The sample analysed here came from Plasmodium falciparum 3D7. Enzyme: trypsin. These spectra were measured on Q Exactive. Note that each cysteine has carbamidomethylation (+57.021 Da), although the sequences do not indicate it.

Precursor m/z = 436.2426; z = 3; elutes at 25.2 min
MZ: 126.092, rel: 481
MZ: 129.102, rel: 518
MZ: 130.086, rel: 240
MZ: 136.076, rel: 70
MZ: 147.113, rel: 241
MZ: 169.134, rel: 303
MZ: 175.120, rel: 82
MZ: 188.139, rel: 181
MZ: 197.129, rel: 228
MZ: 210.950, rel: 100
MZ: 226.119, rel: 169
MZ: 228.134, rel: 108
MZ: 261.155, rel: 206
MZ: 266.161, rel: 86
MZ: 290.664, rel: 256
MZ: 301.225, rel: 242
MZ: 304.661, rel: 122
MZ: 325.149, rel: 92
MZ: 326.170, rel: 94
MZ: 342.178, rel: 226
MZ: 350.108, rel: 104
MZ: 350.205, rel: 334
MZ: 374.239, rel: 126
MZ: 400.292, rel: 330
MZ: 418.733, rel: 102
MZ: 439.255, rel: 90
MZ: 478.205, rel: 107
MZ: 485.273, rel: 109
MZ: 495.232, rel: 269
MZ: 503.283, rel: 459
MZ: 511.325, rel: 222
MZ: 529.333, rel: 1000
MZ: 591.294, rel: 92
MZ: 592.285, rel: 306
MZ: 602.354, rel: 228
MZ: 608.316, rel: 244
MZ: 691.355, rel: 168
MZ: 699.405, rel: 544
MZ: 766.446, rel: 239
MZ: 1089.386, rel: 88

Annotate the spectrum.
{"129.10": "y1-H2O", "130.09": "y1-NH3", "147.11": "y1", "261.16": "y2", "304.66": "b5 2+", "326.17": "int. PVE", "350.11": "b3-NH3", "350.21": "y6 2+", "374.24": "y3", "439.26": "int. IPVE", "478.21": "b4-NH3", "485.27": "y4-H2O", "495.23": "b4", "503.28": "y4", "591.29": "b5-NH3", "602.35": "y5", "608.32": "b5", "699.41": "y6"}

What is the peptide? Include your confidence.
DNHKIPVELNK (confidence 0.99)

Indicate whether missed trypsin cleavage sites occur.
1, located after K4.

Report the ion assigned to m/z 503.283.
The ion observed at m/z 503.283 is y4. It represents the last 4 residues (ELNK), charge 1+.